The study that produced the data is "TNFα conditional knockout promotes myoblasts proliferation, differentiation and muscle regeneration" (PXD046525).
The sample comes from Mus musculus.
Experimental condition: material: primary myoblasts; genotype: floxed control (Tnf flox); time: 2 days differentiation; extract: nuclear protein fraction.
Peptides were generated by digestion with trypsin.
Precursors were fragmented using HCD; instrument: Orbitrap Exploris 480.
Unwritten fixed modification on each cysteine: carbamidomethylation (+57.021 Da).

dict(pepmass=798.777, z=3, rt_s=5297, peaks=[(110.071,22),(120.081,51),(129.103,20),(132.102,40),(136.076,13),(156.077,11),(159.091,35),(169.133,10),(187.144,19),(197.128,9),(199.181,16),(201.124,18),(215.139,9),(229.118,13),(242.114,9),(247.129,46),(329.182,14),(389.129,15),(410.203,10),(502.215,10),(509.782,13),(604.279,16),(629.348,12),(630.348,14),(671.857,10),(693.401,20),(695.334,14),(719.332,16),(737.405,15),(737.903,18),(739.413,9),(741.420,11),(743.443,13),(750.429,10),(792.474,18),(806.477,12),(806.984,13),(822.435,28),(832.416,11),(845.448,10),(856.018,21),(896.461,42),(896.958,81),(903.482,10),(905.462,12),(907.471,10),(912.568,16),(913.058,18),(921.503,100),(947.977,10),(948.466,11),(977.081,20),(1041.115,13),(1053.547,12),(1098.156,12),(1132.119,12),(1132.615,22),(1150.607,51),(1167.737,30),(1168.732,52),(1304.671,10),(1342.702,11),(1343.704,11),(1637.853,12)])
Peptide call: LILSEHEVPPFFDLKPVSVDL, 90%
Chemical formula: C114H176N24O32; Explained intensity: 33%; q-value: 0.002; From protein: Titin (Ttn, A2ASS6); Residues: 8091-8111; Neutral mass: 2393.309 Da; Termini: one end was not made by the enzyme; Stretches of unproven order: L1-E7, P10-F11, F12-L14, P16-V19
Fragment matches: immonium H 110.071; immonium F 120.081; y1 132.102; a2 199.181; y2-H2O 229.118; y2 247.129; b9++ 509.782; int(PPFFD) 604.279; y6 629.348; y13++ 737.405; y13++ 13C 737.903; b7 822.435; b8 921.503; y10 1132.615; b14 1637.853